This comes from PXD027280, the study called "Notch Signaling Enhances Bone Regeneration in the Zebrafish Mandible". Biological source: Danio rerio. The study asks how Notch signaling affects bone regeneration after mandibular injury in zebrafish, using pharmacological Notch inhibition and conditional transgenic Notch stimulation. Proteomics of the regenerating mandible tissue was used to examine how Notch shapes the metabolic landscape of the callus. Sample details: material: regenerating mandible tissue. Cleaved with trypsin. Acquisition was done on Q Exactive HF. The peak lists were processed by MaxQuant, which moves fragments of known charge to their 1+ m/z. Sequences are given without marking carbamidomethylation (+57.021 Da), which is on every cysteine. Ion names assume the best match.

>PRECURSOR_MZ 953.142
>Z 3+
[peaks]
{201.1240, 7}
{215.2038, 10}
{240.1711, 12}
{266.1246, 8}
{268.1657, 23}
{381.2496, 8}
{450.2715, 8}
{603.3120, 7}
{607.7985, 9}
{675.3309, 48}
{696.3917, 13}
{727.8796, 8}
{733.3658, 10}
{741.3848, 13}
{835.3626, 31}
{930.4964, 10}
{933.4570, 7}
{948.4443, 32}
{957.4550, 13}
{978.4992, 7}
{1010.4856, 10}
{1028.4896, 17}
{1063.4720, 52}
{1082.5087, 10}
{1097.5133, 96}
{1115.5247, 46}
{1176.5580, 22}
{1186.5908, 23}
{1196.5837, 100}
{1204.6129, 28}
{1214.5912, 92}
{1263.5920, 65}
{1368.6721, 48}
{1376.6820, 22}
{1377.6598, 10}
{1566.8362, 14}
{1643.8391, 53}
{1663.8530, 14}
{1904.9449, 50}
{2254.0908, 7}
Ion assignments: 675.33 [y6+], 835.36 [y7+], 948.44 [y8+], 1063.47 [y9+], 1176.56 [y10+], 1263.59 [y11+], 1376.68 [y12+], 1643.84 [y15+], 733.37 [b8+], 957.46 [b10+], 1028.49 [b11+], 1115.52 [b12+], 1214.59 [b13+], 607.80 [b13++], 1368.67 [b15+], 741.38 [b16++], 1010.49 [b11-H2O+], 1097.51 [b12-H2O+], 1196.58 [b13-H2O+], 1663.85 [b18-H2O+], 1186.59 [a13+], 201.12 [internal-LS], 266.12 [internal-HAG], 268.17 [internal-PGI], 381.25 [internal-PGIL]
Matches: {"[Gln->pyro-Glu]-QVGSHAGLHSASVPGILSLDLCPTDTNK": 0.90}
Modified residues: cyclisation to pyroglutamate on the N-terminus | Elemental formula: C122H197N35O42S | Monoisotopic mass: 2856.4076 Da | Source protein: Pre-mRNA-processing factor 19 (prpf19, Q7ZV92) | Protein positions: 210-237 | Measured neutral mass: 2856.404 Da